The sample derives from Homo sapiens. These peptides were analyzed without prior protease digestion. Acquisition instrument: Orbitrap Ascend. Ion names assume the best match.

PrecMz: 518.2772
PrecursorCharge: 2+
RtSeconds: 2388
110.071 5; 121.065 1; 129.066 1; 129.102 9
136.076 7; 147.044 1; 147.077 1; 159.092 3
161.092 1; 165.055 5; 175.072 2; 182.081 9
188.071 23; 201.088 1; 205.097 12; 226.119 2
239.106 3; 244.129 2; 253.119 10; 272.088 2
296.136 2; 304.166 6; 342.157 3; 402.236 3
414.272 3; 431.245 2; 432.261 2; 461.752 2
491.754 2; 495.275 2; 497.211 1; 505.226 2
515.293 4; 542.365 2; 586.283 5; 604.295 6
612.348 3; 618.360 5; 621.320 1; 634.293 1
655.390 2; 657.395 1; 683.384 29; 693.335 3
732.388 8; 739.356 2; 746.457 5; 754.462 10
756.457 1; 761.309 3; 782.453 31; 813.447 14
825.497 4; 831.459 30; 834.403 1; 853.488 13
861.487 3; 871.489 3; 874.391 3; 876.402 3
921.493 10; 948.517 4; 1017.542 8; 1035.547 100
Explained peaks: [(205.097, "y_1"), (304.166, "y_2"), (432.261, "y_3"), (618.360, "y_5"), (746.457, "y_6"), (861.487, "y_7"), (431.245, "y_7 2+"), (948.517, "y_8"), (175.072, "b_2"), (505.226, "b_5"), (253.119, "b_5 2+"), (604.295, "b_6"), (732.388, "b_7"), (831.459, "b_8"), (272.088, "b_3-H2O"), (201.088, "b_4-NH3 2+"), (586.283, "b_6-H2O"), (813.447, "b_8-H2O"), (147.077, "a_2"), (1035.547, "precursor"), (414.272, "int SVKV"), (159.092, "immonium W")]
Candidate: SSDKSVKVW (prob. 0.99)
Modified residues: none
Chemical formula: C46H74N12O15
Calculated mass: 1034.5397 Da
Precursor mass error: +0.2 ppm
Matched intensity: 50%
Protein: Superkiller complex protein 8 (SKIC8, Q9GZS3)
Position in protein: 251-259
Observed mass: 1034.540 Da
Likely co-fragmented peptide: SAHSNPVHW (2+), giving b_3 296.136, y_2 342.157, b_5 497.211, b_7 693.335, y_6 739.356